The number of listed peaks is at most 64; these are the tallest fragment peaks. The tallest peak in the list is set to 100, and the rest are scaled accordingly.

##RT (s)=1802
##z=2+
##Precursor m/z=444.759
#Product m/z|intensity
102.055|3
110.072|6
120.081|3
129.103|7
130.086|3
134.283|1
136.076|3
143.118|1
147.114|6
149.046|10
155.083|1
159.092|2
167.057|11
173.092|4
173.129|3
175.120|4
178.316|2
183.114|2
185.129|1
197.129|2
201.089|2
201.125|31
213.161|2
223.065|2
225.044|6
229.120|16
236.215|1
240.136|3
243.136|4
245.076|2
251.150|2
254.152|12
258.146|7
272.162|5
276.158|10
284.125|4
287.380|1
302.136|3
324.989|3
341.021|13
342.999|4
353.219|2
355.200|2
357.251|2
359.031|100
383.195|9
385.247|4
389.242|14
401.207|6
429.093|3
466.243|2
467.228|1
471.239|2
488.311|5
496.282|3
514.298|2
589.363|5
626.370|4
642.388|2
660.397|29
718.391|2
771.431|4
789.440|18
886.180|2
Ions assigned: 201.125 (a2), 660.397 (y6), 789.440 (y7), 229.120 (b2), 389.242 (y3), 276.158 (y2), 383.195 (b4-H2O), 258.146 (y2-H2O), 129.103 (y1-H2O), 147.114 (y1), 401.207 (b4), 589.363 (y5), 488.311 (y4), 272.162 (a3), 771.431 (y7-H2O), 385.247 (internal-ATVI), 284.125 (internal-EAT-H2O), 130.086 (y1-NH3), 102.055 (imm. E), 302.136 (internal-EAT), 642.388 (y6-H2O)
Peptide call: VEATVIEK (0.99)
Molecular formula: C39H69N9O14
Matched intensity: 44%
Neutral mass: 887.503 Da
Residues whose order the peaks leave open: none

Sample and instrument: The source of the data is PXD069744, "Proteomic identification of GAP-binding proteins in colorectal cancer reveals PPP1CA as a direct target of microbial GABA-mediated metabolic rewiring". Organism: Homo sapiens. RKO lysates incubated with GAP or DMSO (DARTS), SDS-PAGE, in-gel reduction, alkylation and trypsin digestion; nanoLC C18 30-min gradient, data-dependent MS/MS on Orbitrap, label-free. Experimental condition: strain: RKO; material: cell lysate; health: colorectal cancer; treatment: glyceraldehyde 3-phosphate. The proteins were cleaved with trypsin. MS2 spectra: HCD, acquired on Orbitrap Fusion Lumos.